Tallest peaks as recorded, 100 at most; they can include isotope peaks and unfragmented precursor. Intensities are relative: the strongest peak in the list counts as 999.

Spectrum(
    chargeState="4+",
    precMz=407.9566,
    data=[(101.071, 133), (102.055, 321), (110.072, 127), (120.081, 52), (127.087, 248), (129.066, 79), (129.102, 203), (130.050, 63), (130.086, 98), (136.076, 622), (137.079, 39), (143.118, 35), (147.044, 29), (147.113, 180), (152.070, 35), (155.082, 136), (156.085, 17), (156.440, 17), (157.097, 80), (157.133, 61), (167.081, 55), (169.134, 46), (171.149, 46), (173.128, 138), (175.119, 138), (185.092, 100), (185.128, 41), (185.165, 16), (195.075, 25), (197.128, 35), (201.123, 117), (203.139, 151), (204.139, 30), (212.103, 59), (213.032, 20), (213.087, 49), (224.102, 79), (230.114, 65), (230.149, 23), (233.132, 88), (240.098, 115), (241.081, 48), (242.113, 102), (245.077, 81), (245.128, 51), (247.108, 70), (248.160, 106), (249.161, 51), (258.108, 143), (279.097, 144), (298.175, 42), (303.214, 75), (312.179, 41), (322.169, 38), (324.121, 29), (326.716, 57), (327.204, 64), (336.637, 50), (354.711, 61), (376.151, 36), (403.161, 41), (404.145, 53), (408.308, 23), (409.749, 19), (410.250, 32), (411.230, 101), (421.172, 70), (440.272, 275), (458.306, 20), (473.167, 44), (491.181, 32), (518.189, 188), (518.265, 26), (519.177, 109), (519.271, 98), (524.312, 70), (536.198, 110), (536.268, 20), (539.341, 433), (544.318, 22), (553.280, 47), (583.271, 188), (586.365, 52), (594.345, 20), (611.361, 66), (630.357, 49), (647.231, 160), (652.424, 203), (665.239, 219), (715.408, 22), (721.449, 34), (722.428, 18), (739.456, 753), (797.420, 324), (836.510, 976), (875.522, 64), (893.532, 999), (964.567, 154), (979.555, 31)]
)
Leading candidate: QEYDEAGPSIVHRK
Probability correct: 0.99
PTMs: none; Error: +1.1 ppm; Measured neutral mass: 1627.797 Da
Peak annotations: y1 = 147.113, y2 = 303.214, y3 = 440.272, y4 = 539.341, y5 = 652.424, y5++ = 326.716, y6 = 739.456, y7 = 836.510, y8 = 893.532, y9 = 964.567, b2 = 258.108, b3 = 421.172, b4 = 536.198, b5 = 665.239, y1-H2O = 129.102, y1-NH3 = 130.086, y6-H2O = 721.449, y6-NH3 = 722.428, y7-H2O++ = 409.749, y8-H2O = 875.522, b2-H2O = 240.098, b2-NH3 = 241.081, b3-H2O = 403.161, b3-NH3 = 404.145, b4-H2O = 518.189, b4-NH3 = 519.177, b5-H2O = 647.231, a1 = 101.071, a2 = 230.114, internal GP-CO = 127.087, internal AG = 129.066, internal GP = 155.082, internal PS-CO = 157.097, internal PS-H2O = 167.081, internal SI-CO = 173.128, internal PS = 185.092, internal SI = 201.123, internal GPS-H2O = 224.102, internal GPS = 242.113, internal DE = 245.077, internal YD = 279.097, internal PSI = 298.175, imm. E = 102.055, imm. H = 110.072, imm. Y = 136.076, imm. Y 13C = 137.079, internal GP 13C = 156.085

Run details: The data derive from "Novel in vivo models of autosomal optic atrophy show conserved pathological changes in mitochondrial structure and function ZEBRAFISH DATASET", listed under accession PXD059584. The sample material stems from Danio rerio. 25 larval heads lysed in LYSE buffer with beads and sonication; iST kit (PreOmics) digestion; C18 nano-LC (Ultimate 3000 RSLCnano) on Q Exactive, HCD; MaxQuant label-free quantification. Experimental condition: material: larval heads. enzyme=trypsin. What were the spectra measured on? Q Exactive. Where isotope peaks gave a fragment's charge, it was converted to its singly charged m/z.